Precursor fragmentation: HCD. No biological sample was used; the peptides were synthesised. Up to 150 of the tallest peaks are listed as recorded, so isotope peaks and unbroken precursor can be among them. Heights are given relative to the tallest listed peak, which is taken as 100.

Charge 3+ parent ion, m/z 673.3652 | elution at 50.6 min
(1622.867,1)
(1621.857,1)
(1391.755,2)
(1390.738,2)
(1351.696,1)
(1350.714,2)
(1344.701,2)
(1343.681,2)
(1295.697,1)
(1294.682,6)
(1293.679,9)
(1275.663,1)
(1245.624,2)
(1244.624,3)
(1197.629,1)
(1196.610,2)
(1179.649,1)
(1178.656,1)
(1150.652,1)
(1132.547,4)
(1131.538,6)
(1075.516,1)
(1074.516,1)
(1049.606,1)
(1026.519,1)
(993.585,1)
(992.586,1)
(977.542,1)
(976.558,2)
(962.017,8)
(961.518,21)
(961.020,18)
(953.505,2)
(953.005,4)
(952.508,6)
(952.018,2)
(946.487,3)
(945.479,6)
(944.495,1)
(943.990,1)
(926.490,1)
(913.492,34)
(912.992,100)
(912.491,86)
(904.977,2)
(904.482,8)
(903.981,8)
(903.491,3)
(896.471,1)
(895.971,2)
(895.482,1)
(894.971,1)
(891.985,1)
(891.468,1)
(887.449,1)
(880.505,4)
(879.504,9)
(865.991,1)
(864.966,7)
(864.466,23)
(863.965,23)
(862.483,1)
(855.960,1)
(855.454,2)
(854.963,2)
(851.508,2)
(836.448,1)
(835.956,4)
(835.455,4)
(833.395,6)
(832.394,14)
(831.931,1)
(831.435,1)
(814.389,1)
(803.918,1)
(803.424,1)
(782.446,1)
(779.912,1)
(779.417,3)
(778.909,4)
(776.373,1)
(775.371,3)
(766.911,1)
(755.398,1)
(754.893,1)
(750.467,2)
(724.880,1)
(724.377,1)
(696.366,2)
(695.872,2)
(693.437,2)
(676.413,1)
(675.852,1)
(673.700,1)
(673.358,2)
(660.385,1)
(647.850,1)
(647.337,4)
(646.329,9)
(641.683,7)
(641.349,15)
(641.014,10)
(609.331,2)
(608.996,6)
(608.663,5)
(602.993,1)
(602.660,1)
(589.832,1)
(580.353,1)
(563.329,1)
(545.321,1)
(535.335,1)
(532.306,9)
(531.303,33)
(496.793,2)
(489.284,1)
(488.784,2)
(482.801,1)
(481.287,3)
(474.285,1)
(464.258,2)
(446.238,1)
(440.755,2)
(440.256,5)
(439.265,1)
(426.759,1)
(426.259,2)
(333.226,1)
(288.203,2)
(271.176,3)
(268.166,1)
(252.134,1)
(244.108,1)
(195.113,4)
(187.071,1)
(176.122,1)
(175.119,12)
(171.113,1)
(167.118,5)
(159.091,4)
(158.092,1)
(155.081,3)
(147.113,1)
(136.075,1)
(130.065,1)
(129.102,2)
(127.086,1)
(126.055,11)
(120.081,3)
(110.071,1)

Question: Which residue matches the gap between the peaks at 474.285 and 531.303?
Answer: Subtraction gives 57.018, which matches the residue mass of glycine (G) (57.021).

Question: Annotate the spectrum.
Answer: {"175.12": "y1 +R", "288.20": "y2 +I", "474.29": "y3 +W", "531.30": "y4 +G", "646.33": "y5 +D", "775.37": "y6 +E", "832.39": "y7 +G", "945.48": "y8 +L", "1074.52": "y9 +E", "1131.54": "y10 +G", "1244.62": "y11 +I", "778.91": "y14 2+ +GRV", "835.46": "y15 2+ +L", "863.97": "y16 2+ +G", "912.49": "y17 2+ +P", "608.66": "y17 3+", "961.02": "y18 2+ +P", "641.01": "y18 3+", "195.11": "b2 +PP", "158.09": "y1-NH3", "271.18": "y2-NH3", "814.39": "y7-H2O", "854.96": "y16-H2O 2+", "855.45": "y16-NH3 2+", "903.49": "y17-H2O 2+", "903.98": "y17-NH3 2+", "952.02": "y18-H2O 2+", "952.51": "y18-NH3 2+", "167.12": "a2", "127.09": "internal PG-CO", "155.08": "internal PG", "171.11": "internal GL", "187.07": "internal GE", "244.11": "internal GW", "252.13": "internal PPG", "268.17": "internal PGL", "481.29": "internal PGLGR", "580.35": "internal PGLGRV", "159.09": "imm. W", "176.12": "y1 isotope", "532.31": "y4 isotope", "609.00": "y17 3+ isotope", "609.33": "y17 3+ 2nd isotope", "641.35": "y18 3+ isotope", "641.68": "y18 3+ 2nd isotope", "647.34": "y5 isotope", "776.37": "y6 isotope", "779.42": "y14 2+ isotope", "779.91": "y14 2+ 2nd isotope", "833.40": "y7 isotope", "835.96": "y15 2+ isotope", "855.96": "y16-NH3 2+ isotope", "864.47": "y16 2+ isotope", "864.97": "y16 2+ 2nd isotope", "904.48": "y17-NH3 2+ isotope", "904.98": "y17-NH3 2+ 2nd isotope", "912.99": "y17 2+ isotope", "913.49": "y17 2+ 2nd isotope", "946.49": "y8 isotope", "953.01": "y18-NH3 2+ isotope", "953.51": "y18-NH3 2+ 2nd isotope", "961.52": "y18 2+ isotope", "962.02": "y18 2+ 2nd isotope", "1075.52": "y9 isotope", "1132.55": "y10 isotope", "1245.62": "y11 isotope"}

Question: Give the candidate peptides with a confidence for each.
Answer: PPPGLGRVIGELGEDGWIR
Est. probability: 99%
Next best: none